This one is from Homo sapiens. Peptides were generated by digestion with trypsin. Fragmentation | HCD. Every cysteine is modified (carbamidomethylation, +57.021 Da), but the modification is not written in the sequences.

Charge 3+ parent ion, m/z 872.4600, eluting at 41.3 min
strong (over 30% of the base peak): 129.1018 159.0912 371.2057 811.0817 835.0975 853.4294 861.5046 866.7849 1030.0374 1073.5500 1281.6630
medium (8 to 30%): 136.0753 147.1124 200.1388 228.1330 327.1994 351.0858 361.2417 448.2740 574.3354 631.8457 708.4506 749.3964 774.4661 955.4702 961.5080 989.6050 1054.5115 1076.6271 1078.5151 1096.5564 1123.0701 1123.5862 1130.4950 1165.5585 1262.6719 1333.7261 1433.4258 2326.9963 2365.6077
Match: LAWVSHDSTVSVADASKSVQVSTLK, confident
PTMs: none
Elemental formula: C114H187N31O39
Precursor error: -0.8 ppm
From protein: Actin-related protein 2/3 complex subunit 1A (ARPC1A, Q92747)
Location: 219-243
Protein's organism: Homo sapiens
Residues the ladder does not order: L1-A2, D7-V10, S11-V12, V19-V21, T23-L24
Peak identities: 1073.5500 (y21++), 159.0912 (Imm-W), 861.5046 (y8), 811.0817 (y23+++), 1030.0374 (y20++), 371.2057 (b3), 866.7849 (precursor-NH3+++), 129.1018 (y1-H2O), 1076.6271 (y10), 1262.6719 (y12), 1123.0701 (y22++), 1333.7261 (y13), 574.3354 (y11++), 961.5080 (y19++), 989.6050 (y9), 1096.5564 (b10), 147.1124 (y1), 1078.5151 (b10-H2O), 200.1388 (VQ-CO internal), 327.1994 (VQV internal), 228.1330 (VQ internal), 1165.5585 (b11-H2O), 631.8457 (y12++), 774.4661 (y7), 448.2740 (y4), 361.2417 (y3)